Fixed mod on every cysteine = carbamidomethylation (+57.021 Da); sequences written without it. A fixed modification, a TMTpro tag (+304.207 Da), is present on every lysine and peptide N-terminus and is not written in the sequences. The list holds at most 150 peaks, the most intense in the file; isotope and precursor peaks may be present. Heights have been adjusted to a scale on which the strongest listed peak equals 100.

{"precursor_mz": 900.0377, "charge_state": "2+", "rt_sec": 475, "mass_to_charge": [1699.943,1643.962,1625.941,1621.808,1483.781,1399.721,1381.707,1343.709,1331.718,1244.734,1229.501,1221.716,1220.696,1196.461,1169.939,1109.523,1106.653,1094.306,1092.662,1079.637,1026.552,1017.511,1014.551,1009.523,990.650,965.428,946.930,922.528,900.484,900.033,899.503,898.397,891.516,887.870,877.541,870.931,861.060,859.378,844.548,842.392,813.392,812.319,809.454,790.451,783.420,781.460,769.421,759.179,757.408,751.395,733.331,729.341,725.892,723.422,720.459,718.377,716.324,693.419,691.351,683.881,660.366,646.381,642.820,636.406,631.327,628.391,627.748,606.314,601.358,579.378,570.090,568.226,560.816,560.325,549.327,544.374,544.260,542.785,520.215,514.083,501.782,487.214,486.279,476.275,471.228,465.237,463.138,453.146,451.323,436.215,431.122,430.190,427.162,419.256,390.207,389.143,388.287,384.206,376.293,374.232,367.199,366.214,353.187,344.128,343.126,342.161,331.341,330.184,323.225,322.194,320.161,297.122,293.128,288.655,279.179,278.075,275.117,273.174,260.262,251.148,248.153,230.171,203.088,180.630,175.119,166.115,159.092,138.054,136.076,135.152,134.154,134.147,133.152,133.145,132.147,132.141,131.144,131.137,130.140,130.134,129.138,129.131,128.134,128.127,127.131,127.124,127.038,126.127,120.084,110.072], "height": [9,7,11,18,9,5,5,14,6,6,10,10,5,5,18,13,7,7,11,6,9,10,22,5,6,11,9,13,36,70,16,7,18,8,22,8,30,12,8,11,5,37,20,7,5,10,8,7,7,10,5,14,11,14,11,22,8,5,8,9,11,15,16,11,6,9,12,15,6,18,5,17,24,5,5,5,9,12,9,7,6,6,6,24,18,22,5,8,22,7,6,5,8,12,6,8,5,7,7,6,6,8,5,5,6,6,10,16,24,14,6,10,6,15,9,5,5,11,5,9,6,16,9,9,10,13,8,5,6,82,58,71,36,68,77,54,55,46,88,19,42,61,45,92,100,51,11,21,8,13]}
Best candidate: NGGIYLLANQK (prob. 99%)
Precursor mass error: +0.6 ppm
Intensity explained: 53%
Bond coverage: 8 of 10
Protein: Glutamine-dependent NAD(+) synthetase (NADSYN1, Q6IA69)
Neutral mass: 1798.061 Da
Residues the ladder does not order: G3-I4, L7-A8
Annotated peaks: 126.13 [reporter ion], 127.12 [reporter ion], 127.13 [reporter ion], 128.13 [reporter ion], 128.13 [reporter ion], 129.13 [reporter ion], 129.14 [reporter ion], 130.13 [reporter ion], 130.14 [reporter ion], 131.14 [reporter ion], 131.14 [reporter ion], 132.14 [reporter ion], 132.15 [reporter ion], 133.15 [reporter ion], 133.15 [reporter ion], 134.15 [reporter ion], 134.15 [reporter ion], 135.15 [reporter ion], 136.08 [imm(Y)], 419.26 [b1], 451.32 [y1], 476.28 [b2], 579.38 [y2], 646.38 [b4], 693.42 [y3], 809.45 [b5], 877.54 [y5], 891.52 [prec-NH3^2+], 900.03 [prec^2+], 922.53 [b6], 1106.65 [b8], 1220.70 [b9], 1331.72 [b10-NH3]

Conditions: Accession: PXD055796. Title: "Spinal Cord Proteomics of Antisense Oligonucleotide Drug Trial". Sample source (organism): Homo sapiens. Experimental condition: run type: fraction series; material: spinal cord tissue; extract: high-pH reversed-phase peptide fraction; fraction: 23. Protease used: trypsin. Fragmentation was carried out by HCD, with Orbitrap Astral as the instrument.